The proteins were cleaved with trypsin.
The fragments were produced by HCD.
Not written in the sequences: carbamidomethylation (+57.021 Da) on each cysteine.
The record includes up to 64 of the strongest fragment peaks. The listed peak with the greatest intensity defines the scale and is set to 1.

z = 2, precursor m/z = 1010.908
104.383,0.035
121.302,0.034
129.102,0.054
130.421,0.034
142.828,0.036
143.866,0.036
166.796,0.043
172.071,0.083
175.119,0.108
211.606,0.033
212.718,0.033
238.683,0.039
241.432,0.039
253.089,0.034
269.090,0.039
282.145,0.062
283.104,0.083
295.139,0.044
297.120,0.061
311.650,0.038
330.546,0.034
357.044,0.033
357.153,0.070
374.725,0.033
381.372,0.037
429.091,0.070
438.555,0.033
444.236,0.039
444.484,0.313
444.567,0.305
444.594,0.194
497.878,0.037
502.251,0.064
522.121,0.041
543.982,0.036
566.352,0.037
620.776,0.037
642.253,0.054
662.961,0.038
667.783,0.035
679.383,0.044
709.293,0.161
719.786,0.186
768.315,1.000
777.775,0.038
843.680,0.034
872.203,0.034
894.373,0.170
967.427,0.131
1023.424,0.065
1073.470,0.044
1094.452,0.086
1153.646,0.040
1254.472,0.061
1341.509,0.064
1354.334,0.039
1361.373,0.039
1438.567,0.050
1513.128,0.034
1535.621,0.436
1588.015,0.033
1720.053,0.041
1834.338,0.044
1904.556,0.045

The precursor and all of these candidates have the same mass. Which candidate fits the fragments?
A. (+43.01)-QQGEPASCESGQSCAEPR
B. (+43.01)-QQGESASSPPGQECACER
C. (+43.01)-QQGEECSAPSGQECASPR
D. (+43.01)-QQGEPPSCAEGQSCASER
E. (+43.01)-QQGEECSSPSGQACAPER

Result: D, (+43.01)-QQGEPPSCAEGQSCASER. Matches among the b and y ions: 7 for A, 5 for B, 5 for C, 13 for D and 5 for E.

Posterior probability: 99%
Ions assigned: y1 175.119, y6 709.293, y8 894.373, y9 1023.424, y10 1094.452, y11 1254.472, y12 1341.509, y13 1438.567, y13++ 719.786, y14 1535.621, y14++ 768.315, b1 172.071, b3 357.153, b2-NH3 283.104, internal-PPS 282.145, internal-PPSCAE 642.253